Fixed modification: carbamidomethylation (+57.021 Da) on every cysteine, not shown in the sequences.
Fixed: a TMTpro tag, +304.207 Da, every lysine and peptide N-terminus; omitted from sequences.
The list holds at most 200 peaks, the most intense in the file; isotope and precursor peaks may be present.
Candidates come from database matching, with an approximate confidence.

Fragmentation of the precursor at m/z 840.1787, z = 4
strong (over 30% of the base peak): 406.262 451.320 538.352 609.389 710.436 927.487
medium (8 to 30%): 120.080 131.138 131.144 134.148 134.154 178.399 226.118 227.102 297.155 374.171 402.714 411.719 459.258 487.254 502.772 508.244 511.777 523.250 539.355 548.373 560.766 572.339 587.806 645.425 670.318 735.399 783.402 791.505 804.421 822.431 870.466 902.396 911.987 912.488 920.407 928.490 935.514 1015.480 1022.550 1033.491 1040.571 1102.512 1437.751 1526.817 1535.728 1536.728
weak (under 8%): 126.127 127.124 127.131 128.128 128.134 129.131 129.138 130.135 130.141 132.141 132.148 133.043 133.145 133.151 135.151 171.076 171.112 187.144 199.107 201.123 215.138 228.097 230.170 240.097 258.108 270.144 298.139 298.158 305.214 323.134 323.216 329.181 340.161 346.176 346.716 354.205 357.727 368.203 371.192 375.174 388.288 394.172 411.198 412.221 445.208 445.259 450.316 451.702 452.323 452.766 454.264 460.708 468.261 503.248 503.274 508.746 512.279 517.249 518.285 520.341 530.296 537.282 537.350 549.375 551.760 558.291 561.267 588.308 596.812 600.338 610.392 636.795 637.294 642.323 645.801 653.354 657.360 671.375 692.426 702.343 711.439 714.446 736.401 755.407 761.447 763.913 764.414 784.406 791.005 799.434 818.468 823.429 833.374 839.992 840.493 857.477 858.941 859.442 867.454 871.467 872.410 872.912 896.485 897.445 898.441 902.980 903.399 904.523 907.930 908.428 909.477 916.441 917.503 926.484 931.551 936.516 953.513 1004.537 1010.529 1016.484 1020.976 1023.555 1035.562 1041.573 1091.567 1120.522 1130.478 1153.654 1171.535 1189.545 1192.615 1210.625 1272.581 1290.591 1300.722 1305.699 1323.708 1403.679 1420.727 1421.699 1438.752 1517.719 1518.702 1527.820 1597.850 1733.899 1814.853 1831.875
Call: TPS[+79.9663]YSISSTLNPQAPEFILGCTASK (0.95)
Modifications: phosphorylation on S3; Chemical formula: C133[13C]14H236N31[15N]4O49PS; Monoisotopic mass: 3356.6861 Da; Error: -0.1 ppm; Protein: Ubiquitin carboxyl-terminal hydrolase 10 (USP10, Q14694); Taxon: Homo sapiens; Measured neutral mass: 3356.686 Da; Residues whose order the peaks leave open: P2-S3, S8-L10, P12-Q13, P15-E16
Fragment matches: imm F (120.080); reporter ion (126.127); reporter ion (127.124); reporter ion (127.131); reporter ion (128.128); reporter ion (128.134); reporter ion (129.131); reporter ion (129.138); reporter ion (130.135); reporter ion (130.141); reporter ion (131.138); reporter ion (131.144); reporter ion (132.141); reporter ion (132.148); imm C(cam) (133.043); reporter ion (133.145); reporter ion (133.151); reporter ion (134.148); reporter ion (134.154); reporter ion (135.151); internal LG (171.112); internal TL-CO (187.144); internal PE-CO (199.107); internal SI (201.123); internal TL (215.138); internal PQ (226.118); internal PE (227.102); internal PQA (297.155); internal APE (298.139); internal PQA 13C (298.158); tag ion (305.214); internal TLN (329.181); internal NPQ (340.161); y4-H2O 2+ (346.716); internal PEF (374.171); internal PEF 13C (375.174); b1 (406.262); internal NPQA (411.198); internal APEF (445.208); y1 (451.320); y1 13C (452.323); internal PEFI (487.254); y2-H2O (520.341); internal PQAPE (523.250); y2 (538.352); y2 13C (539.355); b3-H3PO4 (572.339); internal PEFIL (600.338); y3 (609.389); y3 13C (610.392); a3 (642.323); internal PEFILG (657.360); b3 (670.318); y4-H2O (692.426); y4 (710.436); y4 13C (711.439); b4-H3PO4 (735.399); b4-H3PO4 13C (736.401); y11 2+ (763.913); y11 2+ 13C (764.414); y12 2+ (799.434); b5-H3PO4 (822.431); b5-H3PO4 13C (823.429); b4 (833.374); y5 (870.466); y5 13C (871.467); b5-H2O (902.396); y14-H2O 2+ (902.980); b5-H2O 13C (903.399); y6-H2O (909.477); y14 2+ (911.987); y14 2+ 13C (912.488); b5 (920.407); y6 (927.487); y6 13C (928.490); b6-H3PO4 (935.514); b6-H3PO4 13C (936.516); b6-H2O (1015.480); b6-H2O 13C (1016.484); b7-H3PO4 (1022.550); b7-H3PO4 13C (1023.555); b6 (1033.491); y7 (1040.571); y7 13C (1041.573); b7-H2O (1102.512); b7 (1120.522); y8 (1153.654); b8-H2O (1189.545); b9-H3PO4 (1210.625); b9-H2O (1290.591); y9 (1300.722); b10-H3PO4 (1323.708); b10-H2O (1403.679); b10 (1421.699); b11-H3PO4 (1437.751); b11-H3PO4 13C (1438.752); b11-H2O (1517.719); b11-NH3 (1518.702); y11 (1526.817); y11 13C (1527.820); b11 (1535.728); b11 13C (1536.728); y12 (1597.850); b14-H3PO4 (1733.899); b14-NH3 (1814.853); b14 (1831.875)

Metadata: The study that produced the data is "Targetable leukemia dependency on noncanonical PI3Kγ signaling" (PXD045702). Taxon: Homo sapiens. The sample: extract: phosphopeptide enrichment (Fe-NTA). The enzyme used for digestion was trypsin. Instrument used: Orbitrap Fusion Lumos. Fragmentation used: HCD.